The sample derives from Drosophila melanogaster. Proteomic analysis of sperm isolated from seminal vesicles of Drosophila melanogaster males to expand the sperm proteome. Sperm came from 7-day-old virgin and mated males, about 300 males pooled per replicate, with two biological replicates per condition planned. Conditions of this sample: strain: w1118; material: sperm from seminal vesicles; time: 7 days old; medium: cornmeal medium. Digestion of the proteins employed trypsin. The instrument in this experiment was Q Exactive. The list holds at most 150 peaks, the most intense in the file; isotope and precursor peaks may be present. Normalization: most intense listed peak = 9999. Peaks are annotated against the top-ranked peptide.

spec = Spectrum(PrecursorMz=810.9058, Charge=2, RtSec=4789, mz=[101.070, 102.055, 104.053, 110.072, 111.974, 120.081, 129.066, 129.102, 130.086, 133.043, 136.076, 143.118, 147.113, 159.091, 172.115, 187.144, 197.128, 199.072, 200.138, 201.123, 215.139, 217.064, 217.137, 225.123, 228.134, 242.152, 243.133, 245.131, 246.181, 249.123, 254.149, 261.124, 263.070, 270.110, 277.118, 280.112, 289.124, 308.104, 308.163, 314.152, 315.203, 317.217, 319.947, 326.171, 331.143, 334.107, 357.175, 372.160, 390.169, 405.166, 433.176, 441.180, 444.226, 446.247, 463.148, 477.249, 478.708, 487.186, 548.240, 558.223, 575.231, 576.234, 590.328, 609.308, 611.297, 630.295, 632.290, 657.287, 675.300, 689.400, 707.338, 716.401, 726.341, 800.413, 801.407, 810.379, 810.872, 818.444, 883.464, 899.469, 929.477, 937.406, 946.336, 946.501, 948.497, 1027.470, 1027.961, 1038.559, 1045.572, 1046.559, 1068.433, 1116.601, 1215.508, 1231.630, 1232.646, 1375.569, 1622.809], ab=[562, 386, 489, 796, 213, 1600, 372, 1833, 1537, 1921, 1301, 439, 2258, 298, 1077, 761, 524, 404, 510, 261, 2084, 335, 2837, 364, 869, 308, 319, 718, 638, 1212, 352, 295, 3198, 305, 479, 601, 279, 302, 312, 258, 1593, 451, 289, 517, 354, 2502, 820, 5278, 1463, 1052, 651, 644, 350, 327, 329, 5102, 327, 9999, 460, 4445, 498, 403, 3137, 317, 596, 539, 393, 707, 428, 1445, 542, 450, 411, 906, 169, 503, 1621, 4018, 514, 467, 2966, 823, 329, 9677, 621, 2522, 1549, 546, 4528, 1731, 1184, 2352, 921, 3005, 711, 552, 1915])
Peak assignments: 147.113 (y1), 246.181 (y2), 317.217 (y3), 477.249 (y4), 590.328 (y5), 689.400 (y6), 818.444 (y7), 946.501 (y8), 1045.572 (y9), 1116.601 (y10), 1231.630 (y11), 243.133 (b2), 390.169 (b3), 675.300 (b6), 129.102 (y1-H2O), 130.086 (y1-NH3), 929.477 (y8-NH3), 225.123 (b2-H2O), 326.171 (b3-CH4SO), 372.160 (b3-H2O), 487.186 (b4-H2O), 558.223 (b5-H2O), 657.287 (b6-H2O), 102.055 (a1), 215.139 (a2), 200.138 (internal VQ-CO), 228.134 (internal VQ), 261.124 (internal LM(ox)), 263.070 (internal M(ox)D), 331.143 (internal C(cam)AV), 334.107 (internal M(ox)DA), 357.175 (internal VQE), 433.176 (internal M(ox)DAV), 444.226 (internal VIC(cam)A), 101.070 (Imm-Q), 104.053 (Imm-M), 133.043 (Imm-C(cam))
Interpretation: ELM(ox)DAVQEVIC(cam)AVK
Confidence: firm
Alternative assignments: none in contention
Formula: C68H117N17O24S2 | Mass error: +4.4 ppm | Order taken from the database: E1-L2